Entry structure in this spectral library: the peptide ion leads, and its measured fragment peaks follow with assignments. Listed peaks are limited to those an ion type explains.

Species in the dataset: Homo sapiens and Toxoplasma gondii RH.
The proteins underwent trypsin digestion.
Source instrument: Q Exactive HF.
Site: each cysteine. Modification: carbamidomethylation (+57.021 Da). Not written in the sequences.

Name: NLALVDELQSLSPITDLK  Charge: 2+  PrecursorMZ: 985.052
BEGIN PEAKS
129.103: 39 = y1-H2O
130.087: 14 = y1-NH3
147.113: 22 = y1
185.129: 27 = int. LA
197.130: 18 = int. IT-H2O
200.140: 61 = a2
201.124: 22 = int. SL
211.108: 14 = b2-NH3
213.161: 26 = int. LV
215.139: 26 = int. IT
228.135: 237 = b2
260.198: 55 = y2
271.177: 30 = a3
282.144: 36 = b3-NH3
299.172: 490 = b3
412.255: 223 = b4
427.221: 93 = int. PITD
476.275: 234 = y4
626.345: 101 = b6
686.412: 1000 = y6
755.396: 225 = b7
773.438: 944 = y7
973.549: 899 = y9
1084.591: 488 = y10-NH3
1101.607: 242 = y10
1458.756: 855 = y13
END PEAKS
Assignment confidence: near certain, 99%

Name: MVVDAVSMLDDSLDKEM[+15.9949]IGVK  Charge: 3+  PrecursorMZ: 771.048
BEGIN PEAKS
203.122: 240 = a2
231.117: 106 = b2
286.140: 140 = int. VDA
674.323: 1000 = y12-H2O++
683.332: 110 = y12++
739.872: 191 = y13++
805.395: 81 = y14++
816.909: 92 = y15-CH4SO++
820.452: 174 = y7
848.913: 369 = y15++
871.490: 184 = y8-CH4SO
898.442: 89 = y16++
935.477: 216 = y8
959.472: 245 = y18-CH4SO++
991.472: 89 = y18++
1041.013: 168 = y19++
1117.587: 188 = y10-H2O
1135.590: 302 = y10
1250.615: 322 = y11
1301.653: 445 = y12-CH4SO
1365.655: 481 = y12
1478.718: 329 = y13
1632.817: 339 = y15-CH4SO
END PEAKS
Assignment confidence: near certain, 99%

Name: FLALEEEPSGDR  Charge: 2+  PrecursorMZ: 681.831
BEGIN PEAKS
120.081: 103 = F immonium
175.120: 97 = y1
233.166: 98 = a2
261.161: 105 = b2
332.198: 67 = b3
514.228: 47 = y5-NH3
531.253: 292 = y5
660.299: 188 = y6
672.825: 71 = precursor-H2O++
789.340: 283 = y7
918.391: 859 = y8
1031.464: 462 = y9
1102.504: 1000 = y10
END PEAKS
Assignment confidence: near certain, 99%

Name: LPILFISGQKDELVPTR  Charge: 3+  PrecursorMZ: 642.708
BEGIN PEAKS
175.119: 77 = y1
183.150: 108 = a2
211.145: 100 = b2
324.228: 84 = b3
373.221: 207 = y3
472.290: 83 = y4
585.379: 110 = y5
615.333: 265 = y11++
663.350: 357 = y12-NH3++
671.871: 149 = y12++
714.418: 233 = y6
745.405: 646 = y13++
801.948: 789 = y14++
829.440: 629 = y7
858.485: 300 = y15++
957.541: 352 = y8
1142.620: 349 = y10
1229.653: 1000 = y11
1342.746: 253 = y12
END PEAKS
Assignment confidence: near certain, 99%

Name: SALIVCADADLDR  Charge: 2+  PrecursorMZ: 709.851
BEGIN PEAKS
175.120: 88 = y1
272.161: 128 = b3
403.231: 68 = y3
589.297: 180 = y5
775.362: 187 = y7
935.387: 727 = y8
1034.458: 1000 = y9
1147.544: 210 = y10
END PEAKS
Assignment confidence: near certain, 99%

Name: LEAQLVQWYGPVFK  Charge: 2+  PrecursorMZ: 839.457
BEGIN PEAKS
120.081: 64 = F immonium
129.103: 44 = y1-H2O
136.076: 45 = Y immonium
200.103: 64 = int. AQ
215.139: 96 = a2
228.135: 54 = int. VQ
243.134: 155 = b2
254.149: 59 = int. GPV
294.182: 112 = y2
311.135: 48 = int. EAQ-H2O
313.187: 81 = int. AQL
329.147: 54 = int. EAQ
414.218: 56 = int. VQW
442.227: 81 = b4
490.308: 239 = y4
547.326: 526 = y5
555.316: 71 = b5
710.392: 535 = y6
896.467: 791 = y7
1007.503: 652 = y8-NH3
1024.529: 725 = y8
1123.590: 1000 = y9
1236.676: 531 = y10
END PEAKS
Assignment confidence: near certain, 99%